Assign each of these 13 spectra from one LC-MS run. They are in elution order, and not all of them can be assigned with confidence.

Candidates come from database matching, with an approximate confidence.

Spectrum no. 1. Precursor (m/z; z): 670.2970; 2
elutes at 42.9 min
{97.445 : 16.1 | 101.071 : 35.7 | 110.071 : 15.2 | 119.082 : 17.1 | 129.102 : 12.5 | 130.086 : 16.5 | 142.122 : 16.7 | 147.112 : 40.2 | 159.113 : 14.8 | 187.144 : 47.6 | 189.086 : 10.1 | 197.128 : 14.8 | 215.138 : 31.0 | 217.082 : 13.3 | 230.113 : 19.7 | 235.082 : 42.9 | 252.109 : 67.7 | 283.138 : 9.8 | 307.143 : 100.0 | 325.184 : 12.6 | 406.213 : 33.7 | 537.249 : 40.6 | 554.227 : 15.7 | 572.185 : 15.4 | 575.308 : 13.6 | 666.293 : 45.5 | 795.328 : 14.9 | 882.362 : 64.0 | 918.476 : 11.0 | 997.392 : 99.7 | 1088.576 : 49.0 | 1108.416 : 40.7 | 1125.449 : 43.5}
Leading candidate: LTQDSEEMVC(cam)K
Confidence: 0.99
Formula: C53H90N14O22S2
Precursor error: -0.1 ppm
Bond coverage: 9 of 10
Peptide ends: one end was not made by the enzyme
Peak identities:
* 101.071 = Imm-Q
* 129.102 = y1-18
* 130.086 = y1-17
* 147.112 = y1
* 187.144 = a2
* 189.086 = int. SE-28
* 197.128 = b2-18
* 215.138 = b2
* 217.082 = int. SE
* 230.113 = int. TQ
* 307.143 = y2
* 325.184 = b3-18
* 406.213 = y3
* 537.249 = y4
* 554.227 = y9-18^2
* 666.293 = y5
* 795.328 = y6
* 882.362 = y7
* 997.392 = y8
* 1108.416 = y9-17
* 1125.449 = y9

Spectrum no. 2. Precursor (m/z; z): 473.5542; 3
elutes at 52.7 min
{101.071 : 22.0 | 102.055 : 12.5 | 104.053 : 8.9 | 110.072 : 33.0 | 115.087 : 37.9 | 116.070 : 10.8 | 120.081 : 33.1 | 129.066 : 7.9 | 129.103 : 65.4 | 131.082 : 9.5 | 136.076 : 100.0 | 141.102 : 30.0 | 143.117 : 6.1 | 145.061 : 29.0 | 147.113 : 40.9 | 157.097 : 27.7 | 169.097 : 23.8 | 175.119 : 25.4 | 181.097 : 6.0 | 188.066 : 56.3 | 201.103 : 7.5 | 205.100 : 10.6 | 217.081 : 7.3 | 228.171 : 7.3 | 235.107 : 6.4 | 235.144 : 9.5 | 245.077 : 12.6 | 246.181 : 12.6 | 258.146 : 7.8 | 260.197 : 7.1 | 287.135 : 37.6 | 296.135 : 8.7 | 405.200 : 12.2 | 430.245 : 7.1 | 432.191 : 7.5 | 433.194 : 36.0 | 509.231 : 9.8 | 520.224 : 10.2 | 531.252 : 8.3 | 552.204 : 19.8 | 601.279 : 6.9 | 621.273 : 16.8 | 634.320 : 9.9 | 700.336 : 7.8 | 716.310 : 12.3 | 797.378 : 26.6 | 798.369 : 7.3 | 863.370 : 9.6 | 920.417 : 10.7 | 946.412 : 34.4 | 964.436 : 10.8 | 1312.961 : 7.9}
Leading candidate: KNIYDYTDEEK picked at isotope +1
Confidence: 0.99
Formula: C62H92N14O24
Bond coverage: 5 of 10
Peak identities:
* 102.055 = Imm-E
* 129.103 = y1-18
* 136.076 = Imm-Y
* 147.113 = y1
* 258.146 = y2-18
* 405.200 = y3
* 520.224 = y4
* 621.273 = y5
* 634.320 = b5
* 797.378 = b6

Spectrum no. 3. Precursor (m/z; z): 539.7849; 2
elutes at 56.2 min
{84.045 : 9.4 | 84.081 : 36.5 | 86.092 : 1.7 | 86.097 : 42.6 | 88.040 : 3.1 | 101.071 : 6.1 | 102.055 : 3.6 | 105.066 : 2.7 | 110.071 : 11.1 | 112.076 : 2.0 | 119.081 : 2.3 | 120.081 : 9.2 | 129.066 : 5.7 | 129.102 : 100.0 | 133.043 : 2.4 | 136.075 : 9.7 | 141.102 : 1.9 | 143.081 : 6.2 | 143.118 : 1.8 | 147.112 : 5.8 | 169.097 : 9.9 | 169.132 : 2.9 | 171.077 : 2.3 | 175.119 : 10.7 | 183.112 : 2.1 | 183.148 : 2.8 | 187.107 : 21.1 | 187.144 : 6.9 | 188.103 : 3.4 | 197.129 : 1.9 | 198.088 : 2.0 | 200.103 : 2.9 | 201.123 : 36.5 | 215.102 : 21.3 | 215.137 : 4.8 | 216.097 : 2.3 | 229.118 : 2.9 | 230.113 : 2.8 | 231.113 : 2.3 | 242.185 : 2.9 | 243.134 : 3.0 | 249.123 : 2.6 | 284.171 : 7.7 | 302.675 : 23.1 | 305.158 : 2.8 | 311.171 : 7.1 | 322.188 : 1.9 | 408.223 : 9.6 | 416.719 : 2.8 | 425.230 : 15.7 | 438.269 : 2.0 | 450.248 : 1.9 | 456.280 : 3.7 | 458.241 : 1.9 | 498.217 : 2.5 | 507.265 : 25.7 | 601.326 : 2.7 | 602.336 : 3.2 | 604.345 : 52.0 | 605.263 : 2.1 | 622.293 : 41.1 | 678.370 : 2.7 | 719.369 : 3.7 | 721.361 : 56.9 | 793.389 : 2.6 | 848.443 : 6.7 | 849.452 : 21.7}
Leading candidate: DIKVDGQFR picked at isotope +1
Confidence: 0.90
Formula: C47H76N14O15
Bond coverage: 7 of 8
Peak identities:
* 84.045 = Imm-Q-17
* 84.081 = Imm-K-17
* 86.097 = Imm-L/I
* 88.040 = a1
* 101.071 = Imm-Q
* 120.081 = Imm-F
* 175.119 = y1
* 201.123 = a2
* 229.118 = b2
* 305.158 = y2-17
* 322.188 = y2
* 416.719 = y7-17^2
* 425.230 = y7^2
* 438.269 = b4-18
* 450.248 = y3
* 456.280 = b4
* 507.265 = y4
* 605.263 = y5-17
* 622.293 = y5
* 721.361 = y6
* 849.452 = y7

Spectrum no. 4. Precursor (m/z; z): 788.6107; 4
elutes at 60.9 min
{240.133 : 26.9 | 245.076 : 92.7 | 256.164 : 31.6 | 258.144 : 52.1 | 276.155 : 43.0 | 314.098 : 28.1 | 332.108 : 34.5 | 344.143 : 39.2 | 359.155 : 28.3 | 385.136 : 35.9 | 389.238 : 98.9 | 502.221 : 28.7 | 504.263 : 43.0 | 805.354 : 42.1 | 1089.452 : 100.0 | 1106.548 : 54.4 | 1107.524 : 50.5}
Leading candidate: VDESAVEERENVNDSENKSN(deam)NSSIDIEK
Confidence: 0.15
Next best: VDESAVEERENVN(deam)DSENKSNNSSIDIEK (0.10); VDESAVEERENVNDSENKSNN(deam)SSIDIEK (0.10); VDESAVEEREN(deam)VNDSENKSNNSSIDIEK (0.10)
Peak identities (best match):
* 245.076 = int. DE
* 258.144 = y2-18
* 276.155 = y2
* 314.098 = int. DES-18
* 332.108 = int. DES
* 344.143 = b3
* 389.238 = y3
* 502.221 = b5
* 504.263 = y4
* 1107.524 = y10

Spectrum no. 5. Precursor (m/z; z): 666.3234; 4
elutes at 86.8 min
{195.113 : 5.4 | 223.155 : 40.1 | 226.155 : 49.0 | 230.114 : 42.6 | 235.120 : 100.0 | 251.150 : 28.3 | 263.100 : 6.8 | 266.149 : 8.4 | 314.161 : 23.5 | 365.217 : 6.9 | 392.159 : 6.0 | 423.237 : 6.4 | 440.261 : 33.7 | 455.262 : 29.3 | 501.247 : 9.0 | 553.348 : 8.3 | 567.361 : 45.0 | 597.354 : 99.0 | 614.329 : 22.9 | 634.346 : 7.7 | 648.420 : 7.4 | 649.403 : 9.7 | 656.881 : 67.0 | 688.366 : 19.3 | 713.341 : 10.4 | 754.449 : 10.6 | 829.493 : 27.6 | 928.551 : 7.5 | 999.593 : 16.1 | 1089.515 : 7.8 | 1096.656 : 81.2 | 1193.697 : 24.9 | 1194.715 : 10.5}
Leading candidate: HISYLFDNYKHESAIEEEPKPN picked at isotope +2
Confidence: 0.90
Formula: C120H174N30O39
Bond coverage: 6 of 21
Peak identities:
* 223.155 = a2
* 230.114 = y2
* 251.150 = b2
* 455.262 = y4
* 501.247 = b4
* 614.329 = b5
* 713.341 = y6

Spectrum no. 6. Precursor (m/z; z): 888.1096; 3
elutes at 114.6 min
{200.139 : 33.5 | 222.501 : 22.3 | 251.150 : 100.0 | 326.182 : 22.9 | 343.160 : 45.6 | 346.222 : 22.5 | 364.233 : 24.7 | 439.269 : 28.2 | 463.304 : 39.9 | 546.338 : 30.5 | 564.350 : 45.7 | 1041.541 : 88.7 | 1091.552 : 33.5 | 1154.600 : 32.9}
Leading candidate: HLIVTPAGC(cam)GEQNMIGM(ox)TPTVIAVH
Confidence: 0.85
Formula: C114H188N32O35S3
Precursor error: -0.3 ppm
Bond coverage: 7 of 24
Peptide ends: one end was not made by the enzyme
Peak identities:
* 251.150 = b2
* 326.182 = y3
* 346.222 = b3-18
* 364.233 = b3
* 439.269 = y4
* 463.304 = b4
* 546.338 = b5-18
* 564.350 = b5
* 1041.541 = y10

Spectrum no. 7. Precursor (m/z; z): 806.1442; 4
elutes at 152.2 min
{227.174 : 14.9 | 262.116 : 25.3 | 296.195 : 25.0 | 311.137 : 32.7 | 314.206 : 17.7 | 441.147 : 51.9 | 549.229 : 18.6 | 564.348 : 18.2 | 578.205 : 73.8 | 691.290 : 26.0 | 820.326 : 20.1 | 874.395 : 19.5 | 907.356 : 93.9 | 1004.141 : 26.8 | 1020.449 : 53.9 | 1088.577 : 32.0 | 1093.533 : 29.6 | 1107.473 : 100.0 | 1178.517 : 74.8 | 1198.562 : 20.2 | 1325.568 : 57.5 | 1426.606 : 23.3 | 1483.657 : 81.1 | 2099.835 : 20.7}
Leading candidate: VITAFNDGLNHLDSLKGTFASLSELHC(triox)DR
Confidence: 0.40
Peak identities:
* 296.195 = b3-18
* 314.206 = b3
* 441.147 = y3
* 578.205 = y4
* 691.290 = y5
* 820.326 = y6
* 907.356 = y7
* 1020.449 = y8
* 1107.473 = y9
* 1178.517 = y10
* 1325.568 = y11
* 1426.606 = y12
* 1483.657 = y13

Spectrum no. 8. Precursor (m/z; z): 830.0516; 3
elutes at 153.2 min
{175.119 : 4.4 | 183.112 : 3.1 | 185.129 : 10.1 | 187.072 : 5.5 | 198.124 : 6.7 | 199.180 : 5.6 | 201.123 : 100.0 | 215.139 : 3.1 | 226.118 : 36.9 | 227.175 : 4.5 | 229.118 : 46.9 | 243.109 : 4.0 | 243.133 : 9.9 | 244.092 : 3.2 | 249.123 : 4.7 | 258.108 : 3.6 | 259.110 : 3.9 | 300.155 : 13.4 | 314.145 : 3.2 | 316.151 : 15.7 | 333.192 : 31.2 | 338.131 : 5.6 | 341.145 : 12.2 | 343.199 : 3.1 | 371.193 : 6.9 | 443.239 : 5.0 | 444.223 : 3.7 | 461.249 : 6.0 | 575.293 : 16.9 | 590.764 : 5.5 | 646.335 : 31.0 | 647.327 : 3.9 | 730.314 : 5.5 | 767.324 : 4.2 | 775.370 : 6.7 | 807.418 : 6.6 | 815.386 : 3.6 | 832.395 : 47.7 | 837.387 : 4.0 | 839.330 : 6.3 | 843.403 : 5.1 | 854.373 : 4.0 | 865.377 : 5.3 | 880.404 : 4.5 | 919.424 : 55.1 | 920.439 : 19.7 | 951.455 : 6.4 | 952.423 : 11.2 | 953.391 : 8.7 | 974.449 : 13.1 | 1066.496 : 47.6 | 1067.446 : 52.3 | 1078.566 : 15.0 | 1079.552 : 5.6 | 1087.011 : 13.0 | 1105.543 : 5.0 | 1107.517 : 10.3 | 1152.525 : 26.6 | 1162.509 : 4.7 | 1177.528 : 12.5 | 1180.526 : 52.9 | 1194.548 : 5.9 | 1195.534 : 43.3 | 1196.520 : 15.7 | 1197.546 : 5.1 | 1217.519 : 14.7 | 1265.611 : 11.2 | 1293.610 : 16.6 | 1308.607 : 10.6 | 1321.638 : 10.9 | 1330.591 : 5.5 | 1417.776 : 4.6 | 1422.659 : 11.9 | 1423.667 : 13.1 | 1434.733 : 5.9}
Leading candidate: DLSPQDQFNLIEFSGEANQWK with a sodium ion in place of a proton (+21.982 Da) (unlocalised)
Confidence: 0.90
Peak identities:
* 187.072 = int. GE
* 198.124 = int. PQ-28
* 199.180 = int. LI-28
* 201.123 = a2
* 215.139 = int. IE-28
* 226.118 = int. PQ
* 227.175 = int. LI
* 229.118 = b2
* 243.109 = int. NQ
* 243.133 = int. IE
* 258.108 = int. GEA
* 314.145 = int. ANQ
* 316.151 = b3
* 333.192 = y2
* 443.239 = y3-18
* 444.223 = y3-17
* 461.249 = y3
* 575.293 = y4
* 646.335 = y5
* 775.370 = y6
* 832.395 = y7
* 919.424 = y8
* 953.391 = b8
* 974.449 = y16^2
* 1066.496 = y9
* 1067.446 = b9
* 1087.011 = y18^2
* 1152.525 = a10
* 1162.509 = b10-18
* 1177.528 = y10-18
* 1180.526 = b10
* 1195.534 = y10
* 1265.611 = a11
* 1293.610 = b11
* 1308.607 = y11
* 1422.659 = b12
* 1423.667 = b12 13C

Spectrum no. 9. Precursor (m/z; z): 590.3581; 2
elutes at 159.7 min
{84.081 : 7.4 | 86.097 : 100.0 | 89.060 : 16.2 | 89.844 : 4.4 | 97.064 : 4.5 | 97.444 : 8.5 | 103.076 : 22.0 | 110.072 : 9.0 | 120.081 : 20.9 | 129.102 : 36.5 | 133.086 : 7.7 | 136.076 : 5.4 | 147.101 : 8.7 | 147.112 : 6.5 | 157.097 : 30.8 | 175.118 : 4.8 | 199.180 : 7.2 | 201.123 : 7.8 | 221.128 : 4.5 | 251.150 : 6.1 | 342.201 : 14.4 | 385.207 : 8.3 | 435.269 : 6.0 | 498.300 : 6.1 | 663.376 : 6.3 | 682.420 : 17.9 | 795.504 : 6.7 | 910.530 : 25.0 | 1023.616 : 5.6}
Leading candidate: (carb)-LLDLAIHITK
Confidence: 0.90
Formula: C54H94N14O15
Precursor error: -0.6 ppm
Bond coverage: 6 of 9
Peak identities:
* 84.081 = Imm-K-17
* 86.097 = Imm-L/I
* 110.072 = Imm-H
* 129.102 = a1
* 147.112 = y1
* 157.097 = b1
* 251.150 = int. IH
* 342.201 = int. LDL
* 385.207 = b3
* 435.269 = int. LAIH
* 498.300 = b4
* 682.420 = b6
* 795.504 = y7
* 910.530 = y8
* 1023.616 = y9

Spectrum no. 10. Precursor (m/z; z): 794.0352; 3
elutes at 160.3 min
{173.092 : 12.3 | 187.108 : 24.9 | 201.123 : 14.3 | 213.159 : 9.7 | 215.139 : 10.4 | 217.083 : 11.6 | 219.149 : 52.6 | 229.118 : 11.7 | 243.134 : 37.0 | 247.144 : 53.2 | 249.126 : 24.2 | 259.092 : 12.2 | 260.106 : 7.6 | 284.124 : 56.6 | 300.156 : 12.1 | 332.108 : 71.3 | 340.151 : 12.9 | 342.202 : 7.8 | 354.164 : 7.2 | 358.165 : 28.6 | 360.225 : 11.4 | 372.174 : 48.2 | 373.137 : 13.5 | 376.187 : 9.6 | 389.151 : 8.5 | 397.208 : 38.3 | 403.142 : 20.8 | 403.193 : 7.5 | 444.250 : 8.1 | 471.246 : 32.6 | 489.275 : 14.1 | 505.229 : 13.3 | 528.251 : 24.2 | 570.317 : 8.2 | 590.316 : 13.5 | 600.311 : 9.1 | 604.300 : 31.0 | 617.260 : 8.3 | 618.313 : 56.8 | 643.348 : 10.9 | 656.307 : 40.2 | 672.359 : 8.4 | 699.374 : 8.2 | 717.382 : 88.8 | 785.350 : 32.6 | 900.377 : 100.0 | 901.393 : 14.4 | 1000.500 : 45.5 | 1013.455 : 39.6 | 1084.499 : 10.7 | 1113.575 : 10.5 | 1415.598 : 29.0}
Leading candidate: FVIEEVPGELMQEDLATDDVM
Confidence: 0.90
Formula: C103H162N22O38S2
Precursor error: -1.0 ppm
Bond coverage: 8 of 20
Peptide ends: one end was not made by the enzyme
Peak identities:
* 219.149 = a2
* 247.144 = b2
* 249.126 = y2
* 284.124 = int. PGE
* 300.156 = int. GEL
* 332.108 = int. TDD
* 342.202 = int. VIE
* 354.164 = int. IEE-18
* 360.225 = b3
* 372.174 = int. IEE
* 373.137 = int. QED
* 389.151 = int. MQE
* 397.208 = int. PGEL
* 403.142 = int. ATDD
* 471.246 = int. VIEE
* 489.275 = b4
* 528.251 = int. PGELM
* 590.316 = a5
* 618.313 = b5
* 656.307 = int. PGELMQ
* 699.374 = b6-18
* 717.382 = b6
* 1000.500 = b9
* 1113.575 = b10

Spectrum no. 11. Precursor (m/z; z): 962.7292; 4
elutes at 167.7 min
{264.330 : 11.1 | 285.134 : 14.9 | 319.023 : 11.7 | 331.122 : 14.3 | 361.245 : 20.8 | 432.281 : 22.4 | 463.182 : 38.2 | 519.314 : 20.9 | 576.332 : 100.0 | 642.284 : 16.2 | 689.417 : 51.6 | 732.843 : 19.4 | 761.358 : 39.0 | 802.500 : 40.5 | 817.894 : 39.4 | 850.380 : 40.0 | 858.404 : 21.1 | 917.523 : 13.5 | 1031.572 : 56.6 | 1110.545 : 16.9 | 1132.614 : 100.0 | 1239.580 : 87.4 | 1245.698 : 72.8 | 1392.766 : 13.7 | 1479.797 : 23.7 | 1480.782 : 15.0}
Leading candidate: HFEIDAHIFEPQGISM(ox)LDAEASFITNDLLGSALTK picked at isotope +1
Confidence: 0.99
Formula: C172H264N42O56S
Bond coverage: 20 of 34
Peak identities:
* 285.134 = b2
* 331.122 = int. TND
* 361.245 = y3
* 432.281 = y4
* 463.182 = int. SM(ox)LD
* 519.314 = y5
* 576.332 = y6
* 642.284 = b5
* 689.417 = y7
* 732.843 = b12^2
* 761.358 = b13^2
* 802.500 = y8
* 817.894 = b14^2
* 850.380 = b7
* 917.523 = y9
* 1031.572 = y10
* 1110.545 = b9
* 1132.614 = y11
* 1239.580 = b10
* 1245.698 = y12
* 1392.766 = y13
* 1479.797 = y14

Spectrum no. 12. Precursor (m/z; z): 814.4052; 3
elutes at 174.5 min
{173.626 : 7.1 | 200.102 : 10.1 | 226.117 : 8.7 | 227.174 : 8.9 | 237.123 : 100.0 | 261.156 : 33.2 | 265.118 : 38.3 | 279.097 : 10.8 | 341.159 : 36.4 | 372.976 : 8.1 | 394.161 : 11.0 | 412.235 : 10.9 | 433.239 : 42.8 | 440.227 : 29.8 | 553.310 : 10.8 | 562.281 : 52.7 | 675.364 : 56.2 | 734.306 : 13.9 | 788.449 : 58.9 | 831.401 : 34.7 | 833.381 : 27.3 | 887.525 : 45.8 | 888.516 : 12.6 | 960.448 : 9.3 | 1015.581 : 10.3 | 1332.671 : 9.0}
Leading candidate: TYEPGWVLYDMAQVLLETANK
Confidence: 0.99
Formula: C112H169N25O34S
Precursor error: -1.9 ppm
Bond coverage: 12 of 20
Peptide ends: one end was not made by the enzyme
Peak identities:
* 200.102 = int. AQ
* 227.174 = int. LL
* 237.123 = a2
* 261.156 = y2
* 265.118 = b2
* 279.097 = int. YD
* 341.159 = int. PGW
* 394.161 = b3
* 433.239 = y4
* 440.227 = int. PGWV
* 553.310 = int. PGWVL
* 562.281 = y5
* 675.364 = y6
* 734.306 = b6
* 788.449 = y7
* 833.381 = b7
* 887.525 = y8
* 1015.581 = y9
* 1332.671 = y12

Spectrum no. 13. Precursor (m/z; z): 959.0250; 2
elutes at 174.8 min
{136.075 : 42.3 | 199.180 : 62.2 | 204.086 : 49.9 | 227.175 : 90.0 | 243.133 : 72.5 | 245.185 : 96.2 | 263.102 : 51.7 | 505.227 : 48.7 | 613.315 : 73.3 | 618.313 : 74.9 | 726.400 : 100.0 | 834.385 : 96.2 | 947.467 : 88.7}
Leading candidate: IEDFLSELPDSTVLLLL
Confidence: 0.90
Formula: C89H145N17O29
Precursor error: -2.1 ppm
Bond coverage: 6 of 16
Peptide ends: one end was not made by the enzyme
Peak identities:
* 227.175 = y2-18
* 243.133 = b2
* 245.185 = y2
* 263.102 = int. DF
* 505.227 = b4
* 613.315 = int. PDSTVL
* 618.313 = b5
* 834.385 = b7
* 947.467 = b8

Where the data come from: The digesting enzyme was trypsin. The peptides were measured on Q Exactive Plus.